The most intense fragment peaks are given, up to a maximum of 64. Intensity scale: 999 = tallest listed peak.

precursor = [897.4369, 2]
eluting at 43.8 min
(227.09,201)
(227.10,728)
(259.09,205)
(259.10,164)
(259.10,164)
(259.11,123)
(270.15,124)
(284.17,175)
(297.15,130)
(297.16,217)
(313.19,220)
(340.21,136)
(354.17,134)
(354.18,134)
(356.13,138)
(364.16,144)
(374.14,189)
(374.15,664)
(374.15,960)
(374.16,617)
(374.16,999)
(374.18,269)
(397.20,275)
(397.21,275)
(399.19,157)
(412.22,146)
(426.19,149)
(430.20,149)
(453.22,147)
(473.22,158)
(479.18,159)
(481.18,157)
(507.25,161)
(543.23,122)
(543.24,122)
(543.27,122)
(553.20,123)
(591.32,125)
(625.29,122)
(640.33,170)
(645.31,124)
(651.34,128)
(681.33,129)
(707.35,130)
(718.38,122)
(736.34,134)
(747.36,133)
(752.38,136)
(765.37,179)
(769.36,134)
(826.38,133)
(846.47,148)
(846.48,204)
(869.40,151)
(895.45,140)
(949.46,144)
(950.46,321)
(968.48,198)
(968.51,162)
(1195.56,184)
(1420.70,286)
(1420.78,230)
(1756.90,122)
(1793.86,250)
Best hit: EPGKLDVGATEGQDLQH
ID confidence: 40%
Peak annotations: 227.10 -> b2, 397.21 -> y3, 1793.86 -> precursor, 640.33 -> b6, 968.51 -> b10, 412.22 -> b4, 747.36 -> b15-NH3(2+), 826.38 -> y7

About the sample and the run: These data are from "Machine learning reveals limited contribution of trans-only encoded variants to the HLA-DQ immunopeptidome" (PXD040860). The analysed material came from Homo sapiens. Experimental condition: run type: fraction series; strain: IHW09090; material: HLA-homozygous B lymphoblastoid cells; medium: RPMI with 15% fetal bovine serum and sodium pyruvate; extract: HLA-DQ-bound peptides (SPVL3 antibody affinity eluate); fraction: RP-HPLC fraction 23. Undigested sample; no protease applied. Acquisition instrument: TripleTOF 5600.